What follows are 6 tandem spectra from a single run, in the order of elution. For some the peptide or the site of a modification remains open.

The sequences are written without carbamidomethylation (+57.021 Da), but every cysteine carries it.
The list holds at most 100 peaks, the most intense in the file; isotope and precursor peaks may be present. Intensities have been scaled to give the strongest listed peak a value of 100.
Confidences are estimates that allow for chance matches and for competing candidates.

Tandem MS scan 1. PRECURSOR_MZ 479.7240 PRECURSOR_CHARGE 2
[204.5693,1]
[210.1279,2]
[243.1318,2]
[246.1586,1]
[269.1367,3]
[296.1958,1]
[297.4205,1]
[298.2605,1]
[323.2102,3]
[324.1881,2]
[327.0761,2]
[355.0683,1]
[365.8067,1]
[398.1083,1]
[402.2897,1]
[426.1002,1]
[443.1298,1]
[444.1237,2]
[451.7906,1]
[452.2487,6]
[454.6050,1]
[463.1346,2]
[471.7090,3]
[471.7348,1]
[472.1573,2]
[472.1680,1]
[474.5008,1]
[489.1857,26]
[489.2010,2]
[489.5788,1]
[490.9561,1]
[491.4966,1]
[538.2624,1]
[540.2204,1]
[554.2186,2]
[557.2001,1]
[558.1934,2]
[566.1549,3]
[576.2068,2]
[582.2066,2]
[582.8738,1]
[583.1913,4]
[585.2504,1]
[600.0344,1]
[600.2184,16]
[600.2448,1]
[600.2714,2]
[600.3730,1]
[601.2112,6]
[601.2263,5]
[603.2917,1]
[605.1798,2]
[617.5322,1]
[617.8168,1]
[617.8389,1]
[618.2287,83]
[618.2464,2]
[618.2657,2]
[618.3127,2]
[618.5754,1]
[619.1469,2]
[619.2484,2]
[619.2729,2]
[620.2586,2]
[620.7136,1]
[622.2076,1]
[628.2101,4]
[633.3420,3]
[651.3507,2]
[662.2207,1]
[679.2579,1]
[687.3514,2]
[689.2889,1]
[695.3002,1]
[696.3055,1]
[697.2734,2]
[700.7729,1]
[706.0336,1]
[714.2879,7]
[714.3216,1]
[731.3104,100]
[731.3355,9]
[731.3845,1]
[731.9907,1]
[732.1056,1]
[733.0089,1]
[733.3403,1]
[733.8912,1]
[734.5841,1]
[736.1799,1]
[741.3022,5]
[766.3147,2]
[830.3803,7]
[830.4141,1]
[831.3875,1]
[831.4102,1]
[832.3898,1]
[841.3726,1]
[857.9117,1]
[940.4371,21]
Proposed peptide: QVIEY[Phospho]AR - 99%
Formula: C39H64N11O15P
Monoisotopic mass: 957.4321 Da
Bonds covered: 5 of 6
Neutral mass: 957.433 Da
Order not shown by the fragments: A6-R7
What each peak is:
y2	246.1586
y3	489.1857
y4	618.2287
y5	731.3104
y6	830.3803
y3-17	472.1573
y4-18	600.2184
y5-17	714.2879
b3-18	323.2102
b3-17	324.1881
b4-18	452.2487
b6-18	766.3147
internal IE	243.1318
internal IEY[Phospho]A	557.2001
y6+i	831.3875

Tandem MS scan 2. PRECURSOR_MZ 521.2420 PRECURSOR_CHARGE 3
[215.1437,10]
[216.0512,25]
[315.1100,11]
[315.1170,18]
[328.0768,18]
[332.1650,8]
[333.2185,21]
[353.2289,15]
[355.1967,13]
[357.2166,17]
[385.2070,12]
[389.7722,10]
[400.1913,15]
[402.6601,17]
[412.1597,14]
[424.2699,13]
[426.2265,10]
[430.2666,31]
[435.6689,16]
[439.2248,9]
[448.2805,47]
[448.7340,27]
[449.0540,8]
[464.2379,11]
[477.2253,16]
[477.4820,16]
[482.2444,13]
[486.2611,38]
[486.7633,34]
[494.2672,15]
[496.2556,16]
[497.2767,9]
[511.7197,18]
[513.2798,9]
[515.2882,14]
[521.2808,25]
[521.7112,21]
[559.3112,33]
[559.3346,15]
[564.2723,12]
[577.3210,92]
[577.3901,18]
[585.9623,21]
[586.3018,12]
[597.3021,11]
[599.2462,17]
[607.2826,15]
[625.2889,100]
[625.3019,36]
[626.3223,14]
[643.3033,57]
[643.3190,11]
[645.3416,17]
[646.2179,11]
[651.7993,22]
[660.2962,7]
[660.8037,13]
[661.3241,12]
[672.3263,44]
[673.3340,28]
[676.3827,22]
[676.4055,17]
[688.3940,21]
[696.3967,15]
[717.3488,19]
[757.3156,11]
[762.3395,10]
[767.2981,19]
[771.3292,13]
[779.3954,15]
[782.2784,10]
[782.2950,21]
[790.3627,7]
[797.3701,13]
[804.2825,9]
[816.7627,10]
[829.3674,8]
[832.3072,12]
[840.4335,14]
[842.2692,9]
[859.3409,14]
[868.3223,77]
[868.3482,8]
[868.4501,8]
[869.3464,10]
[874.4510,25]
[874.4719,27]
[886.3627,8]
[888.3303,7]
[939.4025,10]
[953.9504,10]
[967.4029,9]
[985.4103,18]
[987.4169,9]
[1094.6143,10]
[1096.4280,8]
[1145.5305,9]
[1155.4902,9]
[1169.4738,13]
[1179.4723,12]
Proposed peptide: EIRDEY[Phospho]VETLSK - 90%
Formula: C64H105N16O27P
Monoisotopic mass: 1560.7073 Da
Bonds covered: 5 of 11
Neutral mass: 1560.704 Da
Order not shown by the fragments: E1-I2, R3-E5, T9-K12
What each peak is:
y4	448.2805
y5	577.3210
y6	676.3827
y10^2	660.2962
b5	643.3033
b7	985.4103
y4-18	430.2666
y5-18	559.3112
y10-17^2	651.7993
b4-18	496.2556
b5-18	625.2889
b6-18	868.3223
b7-18	967.4029
b8-18	1096.4280
b9-18^2	599.2462
a2	215.1437

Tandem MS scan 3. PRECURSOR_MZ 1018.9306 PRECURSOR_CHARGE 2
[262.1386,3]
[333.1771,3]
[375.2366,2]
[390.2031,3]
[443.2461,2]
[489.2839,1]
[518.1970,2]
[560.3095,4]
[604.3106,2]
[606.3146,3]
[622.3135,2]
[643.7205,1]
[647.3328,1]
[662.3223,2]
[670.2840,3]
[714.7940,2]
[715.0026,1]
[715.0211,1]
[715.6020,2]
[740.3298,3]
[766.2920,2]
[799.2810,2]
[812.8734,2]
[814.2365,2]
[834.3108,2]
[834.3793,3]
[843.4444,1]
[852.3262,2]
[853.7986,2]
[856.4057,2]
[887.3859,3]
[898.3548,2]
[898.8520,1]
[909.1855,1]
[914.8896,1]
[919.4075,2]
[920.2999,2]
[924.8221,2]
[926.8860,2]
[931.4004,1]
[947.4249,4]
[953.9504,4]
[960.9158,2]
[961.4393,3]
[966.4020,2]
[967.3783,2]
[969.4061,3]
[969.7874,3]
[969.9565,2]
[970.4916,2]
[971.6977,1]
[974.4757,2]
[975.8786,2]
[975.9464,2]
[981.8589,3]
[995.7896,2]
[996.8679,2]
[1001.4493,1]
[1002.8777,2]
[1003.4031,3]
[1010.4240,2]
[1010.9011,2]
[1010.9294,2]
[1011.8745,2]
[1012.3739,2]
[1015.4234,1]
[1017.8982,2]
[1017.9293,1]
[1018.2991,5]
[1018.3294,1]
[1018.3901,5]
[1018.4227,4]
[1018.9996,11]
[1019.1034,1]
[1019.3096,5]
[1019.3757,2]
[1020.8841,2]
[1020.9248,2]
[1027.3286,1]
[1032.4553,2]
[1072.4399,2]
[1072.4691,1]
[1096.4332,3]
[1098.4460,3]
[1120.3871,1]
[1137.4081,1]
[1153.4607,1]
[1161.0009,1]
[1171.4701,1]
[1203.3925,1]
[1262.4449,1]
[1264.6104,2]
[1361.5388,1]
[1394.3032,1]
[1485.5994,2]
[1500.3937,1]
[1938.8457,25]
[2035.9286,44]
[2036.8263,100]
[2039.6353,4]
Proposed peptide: SSTEGSESSIMGNS[Phospho]IDTVR - 80% or SSTEGSESSIMGNSIDT[Phospho]VR - 10%
Neutral mass: 2035.847 Da
What each peak is for the first candidate:
y3	375.2366
y9	1072.4399
b9	852.3262
b11	1096.4332
b12	1153.4607
y9-98	974.4757
y18-18^2	966.4020
b9-18	834.3108
p-98^2	969.9565
p-17^2	1010.4240
p	2036.8263
p-17^2+i	1010.9294

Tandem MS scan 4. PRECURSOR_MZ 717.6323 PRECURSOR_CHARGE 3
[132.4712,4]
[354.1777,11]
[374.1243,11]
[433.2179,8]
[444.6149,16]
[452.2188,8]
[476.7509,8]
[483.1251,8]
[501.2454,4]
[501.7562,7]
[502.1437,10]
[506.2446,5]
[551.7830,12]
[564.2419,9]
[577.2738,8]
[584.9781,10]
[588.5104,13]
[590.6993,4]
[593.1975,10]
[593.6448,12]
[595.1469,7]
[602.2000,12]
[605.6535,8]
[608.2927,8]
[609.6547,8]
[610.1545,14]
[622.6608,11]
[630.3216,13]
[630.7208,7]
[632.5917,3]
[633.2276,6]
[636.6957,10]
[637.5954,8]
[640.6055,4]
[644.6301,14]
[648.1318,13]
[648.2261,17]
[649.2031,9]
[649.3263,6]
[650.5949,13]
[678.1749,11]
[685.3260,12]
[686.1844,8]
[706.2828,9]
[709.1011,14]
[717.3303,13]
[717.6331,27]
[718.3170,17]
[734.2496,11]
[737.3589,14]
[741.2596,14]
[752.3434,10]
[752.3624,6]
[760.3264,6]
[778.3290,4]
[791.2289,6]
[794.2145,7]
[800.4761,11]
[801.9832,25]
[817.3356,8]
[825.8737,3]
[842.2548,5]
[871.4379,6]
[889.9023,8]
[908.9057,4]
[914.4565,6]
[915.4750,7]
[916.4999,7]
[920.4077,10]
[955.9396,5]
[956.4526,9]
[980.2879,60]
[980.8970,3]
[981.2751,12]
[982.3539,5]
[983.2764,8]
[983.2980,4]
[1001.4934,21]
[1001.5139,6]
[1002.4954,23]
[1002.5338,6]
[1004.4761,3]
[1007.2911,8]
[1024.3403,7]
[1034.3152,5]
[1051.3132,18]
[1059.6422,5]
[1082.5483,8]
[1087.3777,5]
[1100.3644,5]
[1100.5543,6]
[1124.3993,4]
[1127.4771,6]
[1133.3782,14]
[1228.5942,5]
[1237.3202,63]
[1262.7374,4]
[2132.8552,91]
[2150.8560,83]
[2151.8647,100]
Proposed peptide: EY[Phospho]QFCDGAVSDDLSIHSK - 90%
Formula: C88H132N23O36PS
Monoisotopic mass: 2149.8664 Da
Bonds covered: 8 of 17
Neutral mass: 2149.875 Da
Order not shown by the fragments: E1-Y2, C5-D6, D11-K18
What each peak is:
y8	914.4565
y9	1001.4934
y9^2	501.2454
y10	1100.5543
y12	1228.5942
y14^2	752.3434
y15^2	825.8737
y16^2	889.9023
b7	980.2879
b8	1051.3132
y3-17	354.1777
y10-18	1082.5483
b3-18	483.1251
b8-17	1034.3152
b9-17	1133.3782
p^3	717.6331
p	2150.8560
y9+i	1002.4954
p+i	2151.8647

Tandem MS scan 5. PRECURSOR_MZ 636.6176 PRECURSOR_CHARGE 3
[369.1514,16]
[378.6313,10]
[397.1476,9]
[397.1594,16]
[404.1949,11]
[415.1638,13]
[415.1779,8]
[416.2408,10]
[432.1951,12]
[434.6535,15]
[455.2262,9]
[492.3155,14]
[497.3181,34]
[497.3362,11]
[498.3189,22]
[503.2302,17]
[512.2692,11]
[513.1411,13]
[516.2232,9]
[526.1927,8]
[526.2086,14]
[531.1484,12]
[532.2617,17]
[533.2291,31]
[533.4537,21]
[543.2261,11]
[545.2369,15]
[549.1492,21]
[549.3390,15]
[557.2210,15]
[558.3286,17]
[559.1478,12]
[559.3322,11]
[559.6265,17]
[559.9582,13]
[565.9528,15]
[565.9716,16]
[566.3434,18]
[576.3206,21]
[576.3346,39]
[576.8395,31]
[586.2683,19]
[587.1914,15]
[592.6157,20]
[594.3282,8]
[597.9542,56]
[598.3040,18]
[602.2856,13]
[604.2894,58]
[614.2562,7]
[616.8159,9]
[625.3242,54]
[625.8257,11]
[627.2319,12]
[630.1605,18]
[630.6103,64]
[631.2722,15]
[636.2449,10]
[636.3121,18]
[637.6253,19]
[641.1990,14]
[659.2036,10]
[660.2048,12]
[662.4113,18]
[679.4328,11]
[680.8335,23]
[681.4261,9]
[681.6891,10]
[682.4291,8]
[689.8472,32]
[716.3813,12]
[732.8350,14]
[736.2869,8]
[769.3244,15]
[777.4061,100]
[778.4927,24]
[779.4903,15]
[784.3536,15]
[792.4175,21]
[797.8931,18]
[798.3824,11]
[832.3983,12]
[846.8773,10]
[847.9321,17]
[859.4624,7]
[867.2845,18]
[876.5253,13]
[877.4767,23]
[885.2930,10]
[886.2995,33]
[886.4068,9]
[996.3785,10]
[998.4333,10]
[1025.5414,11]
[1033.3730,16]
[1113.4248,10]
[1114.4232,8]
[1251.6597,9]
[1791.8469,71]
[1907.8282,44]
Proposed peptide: QSS[Phospho]FEPEFVIS[Phospho]PRPK - 90% or QS[Phospho]SFEPEFVIS[Phospho]PRPK - 10%
Formula: C80H124N20O30P2
Monoisotopic mass: 1906.8267 Da
Bonds covered: 6 of 14
Neutral mass: 1906.831 Da
Order not shown by the fragments: Q1-S2, S3-F4, P6-E7, F8-V9, I10-S11, P12-K15
What each peak is for the first candidate:
y4	497.3181
y6	777.4061
y8^2	512.2692
y10^2	625.3242
y11^2	689.8472
y13^2	846.8773
b5	659.2036
b7	885.2930
y5-98	566.3434
y6-98	679.4328
y7-98	778.4927
y7-17	859.4624
y10-98^2	576.3346
y10-17^2	616.8159
y11-18^2	680.8335
y13-98^2	797.8931
b4-98	432.1951
b4-17	513.1411
b5-18	641.1990
b7-18	867.2845
b9-18	1113.4248
b14-98^2	832.3983
p-18^3	630.6103
internal SS[Phospho]FE	531.1484
y4+i	498.3189
y10-98^2+i	576.8395
y10^2+i	625.8257
y7-98+i	779.4903
b9-18+i	1114.4232

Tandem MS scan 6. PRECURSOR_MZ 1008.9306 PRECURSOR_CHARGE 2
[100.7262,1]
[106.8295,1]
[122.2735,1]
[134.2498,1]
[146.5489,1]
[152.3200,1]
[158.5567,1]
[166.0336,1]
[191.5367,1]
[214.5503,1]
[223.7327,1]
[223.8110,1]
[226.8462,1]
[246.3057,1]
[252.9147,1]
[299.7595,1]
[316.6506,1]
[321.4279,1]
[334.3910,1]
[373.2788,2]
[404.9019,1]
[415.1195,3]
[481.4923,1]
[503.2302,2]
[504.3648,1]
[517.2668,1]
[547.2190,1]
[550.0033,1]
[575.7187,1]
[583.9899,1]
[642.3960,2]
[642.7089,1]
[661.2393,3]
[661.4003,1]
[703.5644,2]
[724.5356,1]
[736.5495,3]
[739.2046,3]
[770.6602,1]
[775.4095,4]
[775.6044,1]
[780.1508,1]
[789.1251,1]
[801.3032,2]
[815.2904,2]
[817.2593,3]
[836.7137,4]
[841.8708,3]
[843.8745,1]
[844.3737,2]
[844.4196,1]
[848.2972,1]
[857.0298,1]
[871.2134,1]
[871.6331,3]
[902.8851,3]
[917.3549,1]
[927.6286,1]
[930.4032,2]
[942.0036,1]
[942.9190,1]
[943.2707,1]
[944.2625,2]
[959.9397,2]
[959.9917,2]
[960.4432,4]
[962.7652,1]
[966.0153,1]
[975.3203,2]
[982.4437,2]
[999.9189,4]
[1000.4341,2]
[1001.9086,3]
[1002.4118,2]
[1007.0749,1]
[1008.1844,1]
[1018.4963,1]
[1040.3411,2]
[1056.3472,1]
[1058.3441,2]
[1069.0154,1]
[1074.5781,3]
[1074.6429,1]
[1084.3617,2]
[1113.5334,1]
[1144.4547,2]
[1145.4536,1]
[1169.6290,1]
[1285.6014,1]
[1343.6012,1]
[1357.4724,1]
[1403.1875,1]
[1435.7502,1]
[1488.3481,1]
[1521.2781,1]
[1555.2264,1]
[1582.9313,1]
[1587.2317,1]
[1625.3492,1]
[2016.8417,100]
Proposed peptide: GTGQSDDS[Phospho]DIWDDTALIK - 55% or GTGQS[Phospho]DDSDIWDDTALIK - 5%
Neutral mass: 2015.847 Da
What each peak is for the first candidate:
y3	373.2788
y7	775.4095
y9	1074.5781
b7	661.2393
b9	943.2707
b10	1056.3472
b12	1357.4724
b11-98	1144.4547
p-98^2	959.9397
p-18^2	999.9189
p	2016.8417
p-98^2+i	960.4432
b11-98+i	1145.4536

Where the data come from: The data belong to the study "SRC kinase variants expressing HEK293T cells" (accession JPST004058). This one is from Homo sapiens. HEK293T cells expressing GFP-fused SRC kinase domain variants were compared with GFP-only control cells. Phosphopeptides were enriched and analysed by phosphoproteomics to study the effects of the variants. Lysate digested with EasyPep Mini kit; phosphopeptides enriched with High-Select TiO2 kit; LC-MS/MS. The sample: strain: HEK293T; material: cell lysate; extract: TiO2 phosphopeptide enrichment. Cleaved with trypsin.